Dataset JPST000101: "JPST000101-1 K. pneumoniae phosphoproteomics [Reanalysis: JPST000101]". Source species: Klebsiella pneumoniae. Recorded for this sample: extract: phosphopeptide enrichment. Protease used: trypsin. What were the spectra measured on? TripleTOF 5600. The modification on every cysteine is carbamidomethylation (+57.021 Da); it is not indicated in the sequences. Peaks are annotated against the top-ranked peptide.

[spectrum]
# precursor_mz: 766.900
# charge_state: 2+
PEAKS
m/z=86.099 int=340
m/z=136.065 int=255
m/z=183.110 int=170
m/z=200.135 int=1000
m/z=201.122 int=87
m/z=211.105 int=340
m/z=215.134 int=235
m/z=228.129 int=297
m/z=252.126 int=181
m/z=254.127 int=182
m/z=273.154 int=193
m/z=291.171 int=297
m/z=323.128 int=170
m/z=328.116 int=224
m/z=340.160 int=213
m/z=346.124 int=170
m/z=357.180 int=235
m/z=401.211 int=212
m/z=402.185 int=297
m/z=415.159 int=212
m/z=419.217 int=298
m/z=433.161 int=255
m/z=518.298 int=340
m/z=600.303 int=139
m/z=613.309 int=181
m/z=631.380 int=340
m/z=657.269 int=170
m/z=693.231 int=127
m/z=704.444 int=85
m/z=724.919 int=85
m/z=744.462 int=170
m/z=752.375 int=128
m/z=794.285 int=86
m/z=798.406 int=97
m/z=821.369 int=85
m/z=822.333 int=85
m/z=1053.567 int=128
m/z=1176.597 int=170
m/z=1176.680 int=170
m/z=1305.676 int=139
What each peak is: 86.099 -> imm. L/I, 211.105 -> b2-NH3, 518.298 -> y5, 631.380 -> y6, 419.217 -> y4, 291.171 -> y3, 433.161 -> internal SDET, 357.180 -> b3, 401.211 -> y4-H2O, 273.154 -> y3-H2O, 744.462 -> y7, 1176.597 -> y11, 1305.676 -> y12
First choice: NLESDETLLVQSGK
Probability: 0.99
Molecular formula: C64H109N17O26
Share of listed intensity explained: 39%
Order not shown by the fragments: N1-L2, S4-T7, S12-K14